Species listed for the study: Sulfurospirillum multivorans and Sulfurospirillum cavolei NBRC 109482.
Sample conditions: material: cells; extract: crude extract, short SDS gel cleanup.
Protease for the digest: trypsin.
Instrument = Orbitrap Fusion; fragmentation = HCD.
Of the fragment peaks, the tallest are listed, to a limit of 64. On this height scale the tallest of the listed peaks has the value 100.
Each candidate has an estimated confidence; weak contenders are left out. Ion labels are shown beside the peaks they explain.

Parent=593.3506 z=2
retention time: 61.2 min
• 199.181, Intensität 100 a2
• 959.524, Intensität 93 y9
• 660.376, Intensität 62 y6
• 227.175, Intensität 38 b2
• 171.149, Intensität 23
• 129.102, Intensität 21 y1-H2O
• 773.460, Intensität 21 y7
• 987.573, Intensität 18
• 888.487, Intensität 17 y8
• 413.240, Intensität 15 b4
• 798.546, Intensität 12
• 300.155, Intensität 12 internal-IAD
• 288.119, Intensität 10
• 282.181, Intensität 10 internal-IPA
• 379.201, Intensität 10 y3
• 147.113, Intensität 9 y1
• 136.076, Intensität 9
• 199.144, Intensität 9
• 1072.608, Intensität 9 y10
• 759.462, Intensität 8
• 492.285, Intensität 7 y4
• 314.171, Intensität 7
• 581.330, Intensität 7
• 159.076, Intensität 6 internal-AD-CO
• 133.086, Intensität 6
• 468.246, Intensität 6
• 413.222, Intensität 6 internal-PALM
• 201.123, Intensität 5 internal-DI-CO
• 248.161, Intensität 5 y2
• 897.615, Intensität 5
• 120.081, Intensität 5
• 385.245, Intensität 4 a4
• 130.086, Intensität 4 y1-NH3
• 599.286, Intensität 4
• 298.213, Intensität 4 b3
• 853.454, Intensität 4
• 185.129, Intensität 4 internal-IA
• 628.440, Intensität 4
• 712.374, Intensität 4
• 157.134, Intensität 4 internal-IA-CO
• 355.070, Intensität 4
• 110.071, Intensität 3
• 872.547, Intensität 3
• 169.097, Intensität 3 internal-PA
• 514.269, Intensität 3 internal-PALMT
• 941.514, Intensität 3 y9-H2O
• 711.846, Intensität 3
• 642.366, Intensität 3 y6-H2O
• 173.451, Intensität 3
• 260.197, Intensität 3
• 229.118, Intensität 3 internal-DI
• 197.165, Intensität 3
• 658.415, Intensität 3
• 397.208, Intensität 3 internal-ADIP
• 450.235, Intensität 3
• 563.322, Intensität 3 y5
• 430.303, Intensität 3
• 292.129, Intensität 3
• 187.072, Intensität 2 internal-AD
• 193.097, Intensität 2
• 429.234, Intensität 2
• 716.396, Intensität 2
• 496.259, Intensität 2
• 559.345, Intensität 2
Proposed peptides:
- IIADIPALMTK - 99%
Modifications: none; Formula: C54H96N12O15S; Mass error: +2.3 ppm; Intensity explained: 73%; Protein match: YkgG-like protein (SMUL_1317, A0AA86DXW8); Organism: Sulfurospirillum multivorans; Measured neutral mass: 1184.687 Da; Order not shown by the fragments: none